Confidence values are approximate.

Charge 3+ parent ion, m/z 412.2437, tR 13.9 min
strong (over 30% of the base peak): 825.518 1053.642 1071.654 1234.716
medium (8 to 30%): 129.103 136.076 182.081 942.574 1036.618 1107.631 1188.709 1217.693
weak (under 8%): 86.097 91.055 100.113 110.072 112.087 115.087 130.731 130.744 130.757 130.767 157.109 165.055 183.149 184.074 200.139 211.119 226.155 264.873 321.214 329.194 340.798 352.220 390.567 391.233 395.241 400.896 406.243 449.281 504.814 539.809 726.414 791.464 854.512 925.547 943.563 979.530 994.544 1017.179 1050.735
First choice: RIYHRKAKY (confident, 99%)
Theoretical neutral mass: 1233.7095 Da; Precursor mass error: -0.2 ppm; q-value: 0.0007; Source protein: Double-strand-break repair protein rad21 homolog (RAD21, O60216); Residues: 65-73; Measured neutral mass: 1233.709 Da; Order not fixed by the main ion series: I2-R5
Fragment ions: 86.10: L/I immonium | 110.07: H immonium | 112.09: R-NH3 immonium | 136.08: Y immonium | 182.08: y1 | 406.24: precursor-H2O 3+ | 539.81: y8 2+ | 726.41: b5 | 854.51: b6 | 925.55: b7 | 1036.62: b8-NH3 | 1053.64: b8 | 1234.72: precursor

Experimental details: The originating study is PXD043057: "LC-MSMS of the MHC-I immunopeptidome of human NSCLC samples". This one is from Homo sapiens. Experimental condition: material: lung tumor tissue; clinical group: non-small cell lung carcinoma; extract: MHC class I immunoprecipitation (W6/32), eluted peptides. These are peptides measured without any protease digest. What were the spectra measured on? orbitrap.